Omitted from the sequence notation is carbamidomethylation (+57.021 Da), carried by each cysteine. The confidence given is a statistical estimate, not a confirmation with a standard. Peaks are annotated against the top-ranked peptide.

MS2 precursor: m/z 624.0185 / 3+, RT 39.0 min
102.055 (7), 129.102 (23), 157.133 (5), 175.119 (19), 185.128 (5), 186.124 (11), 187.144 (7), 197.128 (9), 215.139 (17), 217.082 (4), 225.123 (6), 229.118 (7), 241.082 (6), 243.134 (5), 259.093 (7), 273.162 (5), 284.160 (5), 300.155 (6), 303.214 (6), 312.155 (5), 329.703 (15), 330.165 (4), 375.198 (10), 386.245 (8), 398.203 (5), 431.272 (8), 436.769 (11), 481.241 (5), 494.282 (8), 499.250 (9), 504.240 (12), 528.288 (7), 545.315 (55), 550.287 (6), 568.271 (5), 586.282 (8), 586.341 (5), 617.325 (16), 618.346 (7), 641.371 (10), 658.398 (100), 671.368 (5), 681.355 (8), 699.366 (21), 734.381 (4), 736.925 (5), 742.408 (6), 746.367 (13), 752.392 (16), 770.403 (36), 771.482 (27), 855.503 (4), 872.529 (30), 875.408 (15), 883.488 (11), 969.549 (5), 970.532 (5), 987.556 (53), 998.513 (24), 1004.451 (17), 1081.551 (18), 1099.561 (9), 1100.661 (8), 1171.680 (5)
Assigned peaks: 175.119 = y1 +R; 303.214 = y2 +K; 431.272 = y3 +Q; 545.315 = y4 +N; 273.162 = y4^2; 658.398 = y5 +I; 329.703 = y5^2; 771.482 = y6 +I; 386.245 = y6^2; 872.529 = y7 +T; 436.769 = y7^2; 987.556 = y8 +D; 494.282 = y8^2; 1171.680 = y10 +AI; 586.341 = y10^2; 736.925 = y13^2 +TSI; 398.203 = b4; 499.250 = b5 +T; 586.282 = b6 +S; 699.366 = b7 +I; 770.403 = b8 +A; 883.488 = b9 +I; 998.513 = b10 +D; 1099.561 = b11 +T; 550.287 = b11^2; 528.288 = y4-NH3; 641.371 = y5-NH3; 855.503 = y7-NH3; 969.549 = y8-H2O; 970.532 = y8-NH3; 481.241 = b5-H2O; 568.271 = b6-H2O; 681.355 = b7-H2O; 752.392 = b8-H2O; 1081.551 = b11-H2O; 671.368 = a7; 742.408 = a8; 618.346 = precursor-NH3^3; 157.133 = int IA-CO; 185.128 = int IA; 186.124 = int GK; 187.144 = int TI-CO; 197.128 = int TI-H2O; 215.139 = int TI; 217.082 = int DT; 229.118 = int ID; 300.155 = int AID; 312.155 = int IDT-H2O; 330.165 = int IDT
Candidate peptides:
1) (pyro)-QTGKTSIAIDTIINQKR: 0.99
Chemical formula: C80H140N24O27 | Theoretical neutral mass: 1869.0320 Da | Matched intensity: 81% | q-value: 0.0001 | Protein's organism: Homo sapiens | Neutral mass: 1869.034 Da | Stretches of unproven order: Q1-K4

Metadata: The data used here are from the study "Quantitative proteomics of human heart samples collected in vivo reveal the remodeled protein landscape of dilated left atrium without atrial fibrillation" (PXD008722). Organism of origin: Homo sapiens. Digest: trypsin. Fragmentation: HCD; instrument: Q Exactive.